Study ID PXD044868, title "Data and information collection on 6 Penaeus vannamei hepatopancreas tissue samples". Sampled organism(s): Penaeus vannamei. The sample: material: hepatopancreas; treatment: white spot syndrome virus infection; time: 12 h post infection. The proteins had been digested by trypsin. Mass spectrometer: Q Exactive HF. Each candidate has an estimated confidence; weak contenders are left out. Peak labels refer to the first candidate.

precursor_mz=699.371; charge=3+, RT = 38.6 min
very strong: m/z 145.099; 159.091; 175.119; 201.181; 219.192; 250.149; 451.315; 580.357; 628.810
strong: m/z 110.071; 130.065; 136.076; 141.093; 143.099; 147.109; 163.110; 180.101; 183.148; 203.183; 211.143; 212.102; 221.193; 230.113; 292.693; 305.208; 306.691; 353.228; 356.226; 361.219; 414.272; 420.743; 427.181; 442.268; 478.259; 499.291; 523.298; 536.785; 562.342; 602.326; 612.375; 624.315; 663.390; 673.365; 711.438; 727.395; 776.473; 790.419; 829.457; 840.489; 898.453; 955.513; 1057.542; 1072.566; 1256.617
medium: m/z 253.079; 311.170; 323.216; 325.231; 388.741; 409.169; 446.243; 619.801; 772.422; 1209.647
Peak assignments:
110.071	immonium H
159.091	immonium W
250.149	b2 2+
306.691	b3 2+
356.226	b4 2+
414.272	a1
420.743	b5 2+
442.268	b1
451.315	y1
478.259	b6 2+
499.291	b2
562.342	y2-H2O
580.357	y2
612.375	b3
619.801	b8-H2O 2+
628.810	b8 2+
663.390	y3-CH4SO
711.438	b4
727.395	y3
776.473	y4-CH4SO
840.489	b5
955.513	b6
1256.617	b8
Best match: [+304.2054]-HGIVEDWDLM[+15.9949]EK[+304.2054], 90%; alternatively [+304.2054]-HGIVEDW[+15.9949]DLMEK[+304.2054], 10%
The peaks do not settle the modification site.
Modifications: an iTRAQ 8-plex tag on the N-terminus, oxidation on M10 and an iTRAQ 8-plex tag on K12
Chemical formula: C79[13C]14H146N22[15N]2O28S
Intensity explained: 44%
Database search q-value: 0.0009
Protein's organism: Penaeus vannamei